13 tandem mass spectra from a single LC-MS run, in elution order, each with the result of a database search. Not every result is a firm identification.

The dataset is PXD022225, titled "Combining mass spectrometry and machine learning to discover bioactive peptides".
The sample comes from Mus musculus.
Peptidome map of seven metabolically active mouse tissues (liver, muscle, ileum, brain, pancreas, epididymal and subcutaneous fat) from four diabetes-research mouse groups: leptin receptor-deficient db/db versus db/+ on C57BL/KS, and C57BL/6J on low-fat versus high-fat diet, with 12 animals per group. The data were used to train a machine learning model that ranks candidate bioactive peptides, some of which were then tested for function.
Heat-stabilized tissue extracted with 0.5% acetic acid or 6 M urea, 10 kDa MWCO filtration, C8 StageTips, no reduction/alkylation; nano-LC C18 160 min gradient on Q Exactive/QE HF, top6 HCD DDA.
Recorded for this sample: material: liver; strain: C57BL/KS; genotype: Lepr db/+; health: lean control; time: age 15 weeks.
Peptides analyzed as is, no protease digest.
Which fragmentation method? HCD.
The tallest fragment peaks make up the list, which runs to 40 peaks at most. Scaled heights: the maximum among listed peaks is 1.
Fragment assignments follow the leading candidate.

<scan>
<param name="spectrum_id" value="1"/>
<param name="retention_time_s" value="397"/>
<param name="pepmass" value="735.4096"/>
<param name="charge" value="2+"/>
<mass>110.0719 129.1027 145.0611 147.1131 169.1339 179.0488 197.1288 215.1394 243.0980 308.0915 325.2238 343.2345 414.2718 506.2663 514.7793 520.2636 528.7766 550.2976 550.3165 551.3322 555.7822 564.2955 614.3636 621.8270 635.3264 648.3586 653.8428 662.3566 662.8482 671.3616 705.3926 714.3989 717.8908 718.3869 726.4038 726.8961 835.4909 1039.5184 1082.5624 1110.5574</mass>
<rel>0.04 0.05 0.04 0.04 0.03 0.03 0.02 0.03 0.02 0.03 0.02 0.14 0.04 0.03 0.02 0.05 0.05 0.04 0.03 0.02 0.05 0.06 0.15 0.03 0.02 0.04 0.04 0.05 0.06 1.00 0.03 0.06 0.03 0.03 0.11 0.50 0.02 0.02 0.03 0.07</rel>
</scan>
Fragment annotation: {"110.0719": "H immonium", "129.1027": "y1-H2O", "147.1131": "y1", "169.1339": "int PV-CO", "197.1288": "int PV", "243.0980": "b2", "325.2238": "y3-H2O", "343.2345": "y3", "414.2718": "y4", "520.2636": "b8-NH3++", "528.7766": "b8++", "551.3322": "y5", "555.7822": "b9-NH3++", "564.2955": "b9++", "614.3636": "y10++", "635.3264": "b5", "653.8428": "b11-NH3++", "662.3566": "b11++", "726.4038": "precursor-H2O++", "726.8961": "precursor-NH3++", "835.4909": "y7", "1039.5184": "b8-NH3", "1110.5574": "b9-NH3"}
Proposed sequence: [Acetyl]-AEVHRRQHAPVK, probability 99%
Precursor mass error: +2.4 ppm; Taxon: Mus musculus; Stretches of unproven order: A1-E2, V3-R5, R6-Q7, P10-V11

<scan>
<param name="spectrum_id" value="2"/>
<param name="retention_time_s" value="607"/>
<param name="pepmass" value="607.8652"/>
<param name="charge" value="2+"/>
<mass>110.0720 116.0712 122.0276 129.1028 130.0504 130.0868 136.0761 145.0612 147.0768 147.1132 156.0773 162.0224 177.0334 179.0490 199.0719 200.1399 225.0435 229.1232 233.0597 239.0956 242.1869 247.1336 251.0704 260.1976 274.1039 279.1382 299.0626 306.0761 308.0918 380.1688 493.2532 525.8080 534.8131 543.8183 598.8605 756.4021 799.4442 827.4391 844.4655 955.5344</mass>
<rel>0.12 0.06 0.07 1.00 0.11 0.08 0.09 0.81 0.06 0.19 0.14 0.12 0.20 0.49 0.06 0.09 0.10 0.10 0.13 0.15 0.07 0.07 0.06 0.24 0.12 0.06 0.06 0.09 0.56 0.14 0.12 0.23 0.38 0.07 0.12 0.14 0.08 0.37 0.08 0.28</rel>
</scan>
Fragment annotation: {"129.1028": "y1-H2O", "130.0868": "y1-NH3", "147.1132": "y1", "242.1869": "y2-H2O", "260.1976": "y2", "274.1039": "int SGE", "525.8080": "b11-H2O++", "534.8131": "b11++", "598.8605": "precursor-H2O++", "756.4021": "b8", "799.4442": "a9", "827.4391": "b9", "955.5344": "b10"}
Proposed sequence: AIRSGEAAAKLK, probability 90%
Precursor mass error: +1.3 ppm; Taxon: Mus musculus; Stretches of unproven order: A1-A8

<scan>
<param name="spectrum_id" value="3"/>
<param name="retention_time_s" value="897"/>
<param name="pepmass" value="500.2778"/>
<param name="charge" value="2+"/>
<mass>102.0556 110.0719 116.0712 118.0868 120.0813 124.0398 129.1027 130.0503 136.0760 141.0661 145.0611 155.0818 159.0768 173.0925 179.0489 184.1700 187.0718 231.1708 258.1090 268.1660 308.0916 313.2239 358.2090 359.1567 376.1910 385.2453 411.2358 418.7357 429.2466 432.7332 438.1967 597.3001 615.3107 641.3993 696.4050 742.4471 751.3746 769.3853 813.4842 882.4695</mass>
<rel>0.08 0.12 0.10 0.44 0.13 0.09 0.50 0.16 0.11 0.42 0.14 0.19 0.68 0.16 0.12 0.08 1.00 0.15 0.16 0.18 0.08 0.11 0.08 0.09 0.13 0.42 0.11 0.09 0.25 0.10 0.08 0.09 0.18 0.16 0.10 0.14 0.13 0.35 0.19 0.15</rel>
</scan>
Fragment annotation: {"118.0868": "y1", "231.1708": "y2", "268.1660": "int GPL", "385.2453": "y4", "597.3001": "b8-H2O", "615.3107": "b8", "751.3746": "b10-H2O", "769.3853": "b10", "882.4695": "b11"}
Proposed sequence: TLGGASGAGPLV, probability 75%; alternatively TLGGASGAPGLV, probability 10%

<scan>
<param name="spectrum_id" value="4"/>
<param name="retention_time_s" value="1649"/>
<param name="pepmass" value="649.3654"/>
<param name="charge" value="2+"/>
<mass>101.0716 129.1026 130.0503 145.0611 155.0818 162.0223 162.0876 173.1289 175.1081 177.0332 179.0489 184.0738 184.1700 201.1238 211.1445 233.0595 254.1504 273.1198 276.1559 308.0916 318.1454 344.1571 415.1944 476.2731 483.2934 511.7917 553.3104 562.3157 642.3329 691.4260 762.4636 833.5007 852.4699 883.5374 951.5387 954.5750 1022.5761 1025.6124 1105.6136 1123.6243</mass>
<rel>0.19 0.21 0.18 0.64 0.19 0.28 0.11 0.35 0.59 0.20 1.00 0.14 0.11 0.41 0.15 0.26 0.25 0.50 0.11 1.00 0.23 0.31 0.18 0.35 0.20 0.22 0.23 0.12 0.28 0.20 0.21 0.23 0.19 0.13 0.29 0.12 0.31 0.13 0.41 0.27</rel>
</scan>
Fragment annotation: {"101.0716": "Q immonium", "145.0611": "b2", "173.1289": "int TV-CO", "175.1081": "y2", "201.1238": "int TV", "211.1445": "int PL", "273.1198": "b3", "276.1559": "y3", "344.1571": "b4", "415.1944": "b5", "476.2731": "b10++", "511.7917": "b11++", "553.3104": "b12-H2O++", "562.3157": "b12++", "642.3329": "b7", "852.4699": "b9", "883.5374": "y9", "951.5387": "b10", "954.5750": "y10", "1022.5761": "b11", "1025.6124": "y11", "1105.6136": "b12-H2O", "1123.6243": "b12"}
Proposed sequence: SGQAAARPLVATVG, probability 99%
Precursor mass error: +1.0 ppm; Taxon: Mus musculus; Stretches of unproven order: S1-G2, A6-R7, P8-L9, V13-G14

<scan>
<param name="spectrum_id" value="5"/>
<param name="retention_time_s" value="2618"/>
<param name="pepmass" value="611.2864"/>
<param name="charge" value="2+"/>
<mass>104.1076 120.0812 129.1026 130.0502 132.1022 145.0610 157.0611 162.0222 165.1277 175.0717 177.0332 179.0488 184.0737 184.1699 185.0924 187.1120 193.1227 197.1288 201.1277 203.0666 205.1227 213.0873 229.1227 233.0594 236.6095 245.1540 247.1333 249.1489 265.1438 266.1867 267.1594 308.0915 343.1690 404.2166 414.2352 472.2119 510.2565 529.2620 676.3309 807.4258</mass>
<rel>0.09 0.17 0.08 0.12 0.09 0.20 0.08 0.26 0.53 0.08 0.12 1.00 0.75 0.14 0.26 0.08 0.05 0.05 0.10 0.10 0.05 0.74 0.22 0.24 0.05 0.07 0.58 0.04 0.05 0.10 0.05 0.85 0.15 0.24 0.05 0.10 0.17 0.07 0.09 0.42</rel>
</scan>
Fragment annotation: {"120.0812": "F immonium", "132.1022": "y1", "175.0717": "a2", "203.0666": "b2", "404.2166": "y7++", "510.2565": "y9++", "807.4258": "y7"}
Proposed sequence: SDPDPSTKDFL, probability 90%
Precursor mass error: +1.8 ppm; Taxon: Mus musculus; Stretches of unproven order: S1-D2, P3-D4, P5-F10

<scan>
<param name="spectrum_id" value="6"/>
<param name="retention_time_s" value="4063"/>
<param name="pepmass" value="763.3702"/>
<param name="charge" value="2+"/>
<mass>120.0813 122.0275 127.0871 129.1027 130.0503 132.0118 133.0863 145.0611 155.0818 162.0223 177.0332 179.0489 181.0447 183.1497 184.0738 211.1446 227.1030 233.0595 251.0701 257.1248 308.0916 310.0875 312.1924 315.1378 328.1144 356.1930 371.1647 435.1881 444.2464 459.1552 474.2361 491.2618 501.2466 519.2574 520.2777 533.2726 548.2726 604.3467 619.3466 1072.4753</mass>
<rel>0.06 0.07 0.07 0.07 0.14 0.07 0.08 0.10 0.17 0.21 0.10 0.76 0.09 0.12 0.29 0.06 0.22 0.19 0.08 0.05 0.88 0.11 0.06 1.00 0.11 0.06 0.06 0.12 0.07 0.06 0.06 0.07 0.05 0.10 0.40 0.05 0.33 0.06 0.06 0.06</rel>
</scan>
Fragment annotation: {"127.0871": "a2", "130.0503": "y1-NH3", "155.0818": "b2", "444.2464": "y4", "1072.4753": "y10"}
Proposed sequence: GPISVAM[Oxidation]DASHPSLQ, probability 60%

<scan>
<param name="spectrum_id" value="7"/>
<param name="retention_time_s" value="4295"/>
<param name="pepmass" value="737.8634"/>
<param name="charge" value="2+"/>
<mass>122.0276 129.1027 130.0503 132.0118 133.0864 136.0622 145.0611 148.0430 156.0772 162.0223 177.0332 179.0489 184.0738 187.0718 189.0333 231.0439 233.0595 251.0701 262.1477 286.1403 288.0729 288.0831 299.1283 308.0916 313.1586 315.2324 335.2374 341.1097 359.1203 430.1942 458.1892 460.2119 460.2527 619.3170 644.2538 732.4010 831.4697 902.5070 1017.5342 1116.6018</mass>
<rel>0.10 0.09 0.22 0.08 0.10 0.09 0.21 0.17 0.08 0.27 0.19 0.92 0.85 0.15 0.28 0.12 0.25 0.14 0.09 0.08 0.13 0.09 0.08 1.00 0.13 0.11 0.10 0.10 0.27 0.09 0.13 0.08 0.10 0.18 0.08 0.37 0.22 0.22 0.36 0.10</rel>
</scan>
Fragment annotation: {"187.0718": "b2", "286.1403": "int VDA", "288.0831": "int DGD", "341.1097": "b4-H2O", "359.1203": "b4", "430.1942": "a5", "458.1892": "b5", "619.3170": "y6", "644.2538": "b7", "732.4010": "y7", "831.4697": "y8", "902.5070": "y9", "1017.5342": "y10", "1116.6018": "y11"}
Proposed sequence: ADGDVDAVLSRANAT, probability 99%
Precursor mass error: +4.3 ppm; Taxon: Mus musculus; Stretches of unproven order: A1-D2, G3-D4, S10-T15

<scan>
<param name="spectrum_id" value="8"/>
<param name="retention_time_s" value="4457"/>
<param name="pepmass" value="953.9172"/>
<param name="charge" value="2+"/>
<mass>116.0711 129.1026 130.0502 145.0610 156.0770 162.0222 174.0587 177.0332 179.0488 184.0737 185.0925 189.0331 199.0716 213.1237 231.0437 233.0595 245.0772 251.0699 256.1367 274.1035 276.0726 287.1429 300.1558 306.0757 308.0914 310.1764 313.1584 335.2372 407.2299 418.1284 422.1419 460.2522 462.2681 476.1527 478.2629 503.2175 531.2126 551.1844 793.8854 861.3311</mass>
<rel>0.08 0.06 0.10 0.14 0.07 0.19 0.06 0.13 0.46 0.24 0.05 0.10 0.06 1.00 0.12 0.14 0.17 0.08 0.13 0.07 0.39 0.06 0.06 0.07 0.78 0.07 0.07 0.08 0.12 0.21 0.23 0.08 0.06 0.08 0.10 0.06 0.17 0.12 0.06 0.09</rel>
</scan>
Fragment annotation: {"116.0711": "y1", "174.0587": "b1", "213.1237": "y2", "274.1035": "int SAD", "300.1558": "y3", "418.1284": "b3", "503.2175": "a4", "531.2126": "b4", "861.3311": "b7"}
Proposed sequence: [Acetyl]-MEDIDQSSLVSSSADSPP, probability 90%
Precursor mass error: +2.6 ppm; Taxon: Mus musculus; Stretches of unproven order: E2-D3, D5-S7, S8-D15

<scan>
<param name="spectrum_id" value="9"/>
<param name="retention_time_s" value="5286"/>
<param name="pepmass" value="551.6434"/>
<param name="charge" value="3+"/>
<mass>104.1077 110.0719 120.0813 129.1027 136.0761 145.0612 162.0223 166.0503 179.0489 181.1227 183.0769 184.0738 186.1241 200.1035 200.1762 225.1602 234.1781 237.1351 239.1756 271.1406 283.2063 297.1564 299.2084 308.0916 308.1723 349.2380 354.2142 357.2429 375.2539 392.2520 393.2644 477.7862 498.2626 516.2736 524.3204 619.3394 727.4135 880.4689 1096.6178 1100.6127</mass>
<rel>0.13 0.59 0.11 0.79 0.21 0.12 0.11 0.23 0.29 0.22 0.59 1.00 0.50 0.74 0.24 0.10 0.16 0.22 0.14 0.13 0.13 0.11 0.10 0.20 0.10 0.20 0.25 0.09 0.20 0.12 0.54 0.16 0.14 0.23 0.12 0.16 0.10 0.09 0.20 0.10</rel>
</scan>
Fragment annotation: {"110.0719": "H immonium", "136.0761": "Y immonium", "183.0769": "b2-NH3", "200.1035": "b2", "271.1406": "b3", "297.1564": "int PAQ", "308.1723": "int AVH", "354.2142": "y3", "524.3204": "y5", "727.4135": "y14++", "1096.6178": "y10"}
Proposed sequence: AQATGKPAQYIAVHVV, probability 90%
Precursor mass error: +2.3 ppm; Taxon: Mus musculus; Stretches of unproven order: A1-Q2, T4-K6, P7-I11, A12-V13, H14-V16

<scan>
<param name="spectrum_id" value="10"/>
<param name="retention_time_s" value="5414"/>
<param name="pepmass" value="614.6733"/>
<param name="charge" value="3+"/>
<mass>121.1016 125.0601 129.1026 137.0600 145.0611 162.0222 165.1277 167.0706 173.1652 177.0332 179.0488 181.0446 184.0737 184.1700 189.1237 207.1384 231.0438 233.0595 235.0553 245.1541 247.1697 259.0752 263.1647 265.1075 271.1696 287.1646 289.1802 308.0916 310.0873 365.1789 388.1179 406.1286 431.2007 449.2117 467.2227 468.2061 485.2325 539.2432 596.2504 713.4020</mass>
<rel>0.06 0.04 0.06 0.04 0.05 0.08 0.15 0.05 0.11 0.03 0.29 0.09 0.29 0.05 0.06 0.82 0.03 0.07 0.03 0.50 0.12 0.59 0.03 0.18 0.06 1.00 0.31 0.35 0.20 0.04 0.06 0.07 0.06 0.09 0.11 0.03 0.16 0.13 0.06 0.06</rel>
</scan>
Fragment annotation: {"189.1237": "y2", "713.4020": "b14++"}
Proposed sequence: ASKSAILEATPKEVPMVA, probability 60%

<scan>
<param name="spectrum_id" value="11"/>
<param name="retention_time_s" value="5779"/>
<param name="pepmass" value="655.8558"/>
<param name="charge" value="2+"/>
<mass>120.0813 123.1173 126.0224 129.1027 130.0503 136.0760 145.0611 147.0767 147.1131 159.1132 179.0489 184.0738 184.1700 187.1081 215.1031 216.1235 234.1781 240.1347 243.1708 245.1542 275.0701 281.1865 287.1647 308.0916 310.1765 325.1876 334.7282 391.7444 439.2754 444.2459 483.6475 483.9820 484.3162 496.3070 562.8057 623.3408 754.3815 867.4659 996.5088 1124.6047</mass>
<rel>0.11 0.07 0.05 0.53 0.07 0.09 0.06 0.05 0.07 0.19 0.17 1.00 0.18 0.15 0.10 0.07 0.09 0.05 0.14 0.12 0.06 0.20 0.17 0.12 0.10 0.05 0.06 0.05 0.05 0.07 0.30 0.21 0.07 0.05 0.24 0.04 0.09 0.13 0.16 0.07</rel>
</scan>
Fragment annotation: {"129.1027": "y1-H2O", "136.0760": "Y immonium", "147.1131": "y1", "159.1132": "a2", "187.1081": "b2", "310.1765": "y2", "444.2459": "b4", "562.8057": "y9++", "623.3408": "y5", "754.3815": "y6", "867.4659": "y7", "996.5088": "y8", "1124.6047": "y9"}
Proposed sequence: SVKEIMAEIYK, probability 99%
Precursor mass error: +1.4 ppm; Taxon: Mus musculus; Stretches of unproven order: S1-V2, A7-I9

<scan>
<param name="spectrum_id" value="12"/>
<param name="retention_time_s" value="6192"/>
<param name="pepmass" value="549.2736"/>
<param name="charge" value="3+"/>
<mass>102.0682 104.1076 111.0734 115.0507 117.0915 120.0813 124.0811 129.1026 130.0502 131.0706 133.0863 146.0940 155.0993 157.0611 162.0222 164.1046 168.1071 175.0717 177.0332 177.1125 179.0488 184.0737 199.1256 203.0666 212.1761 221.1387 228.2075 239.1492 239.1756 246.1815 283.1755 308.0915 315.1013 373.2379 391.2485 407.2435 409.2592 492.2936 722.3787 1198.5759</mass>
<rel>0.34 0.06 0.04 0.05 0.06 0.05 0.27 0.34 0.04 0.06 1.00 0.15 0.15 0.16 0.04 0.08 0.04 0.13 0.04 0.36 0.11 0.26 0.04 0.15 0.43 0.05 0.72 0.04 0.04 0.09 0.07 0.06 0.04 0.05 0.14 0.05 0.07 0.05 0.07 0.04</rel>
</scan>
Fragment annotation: {"120.0813": "F immonium", "175.0717": "a2", "203.0666": "b2", "246.1815": "y2", "722.3787": "y12++"}
Proposed sequence: SDSYDRSFLESLKV, probability 60%

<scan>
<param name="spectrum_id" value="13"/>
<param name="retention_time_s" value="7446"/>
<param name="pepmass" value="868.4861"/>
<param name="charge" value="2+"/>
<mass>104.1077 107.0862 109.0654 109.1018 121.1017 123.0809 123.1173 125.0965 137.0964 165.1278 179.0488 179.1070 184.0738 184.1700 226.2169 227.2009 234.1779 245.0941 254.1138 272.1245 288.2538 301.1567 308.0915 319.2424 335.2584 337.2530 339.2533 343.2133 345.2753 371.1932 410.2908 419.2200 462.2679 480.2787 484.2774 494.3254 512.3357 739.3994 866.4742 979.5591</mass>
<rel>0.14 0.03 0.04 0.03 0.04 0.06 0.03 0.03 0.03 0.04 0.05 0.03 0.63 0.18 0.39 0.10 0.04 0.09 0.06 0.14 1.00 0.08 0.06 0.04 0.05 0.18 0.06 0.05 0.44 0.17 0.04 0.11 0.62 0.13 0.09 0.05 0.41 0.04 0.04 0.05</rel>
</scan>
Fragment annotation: {"254.1138": "b3-H2O", "272.1245": "b3", "371.1932": "b4", "484.2774": "b5", "739.3994": "b8-H2O", "866.4742": "y8", "979.5591": "y9"}
Proposed sequence: [Acetyl]-ASAVLSSVLTTASRFAL, probability 90%
Precursor mass error: +3.5 ppm; Taxon: Mus musculus; Stretches of unproven order: A1-A3, S6-V8, T10-L17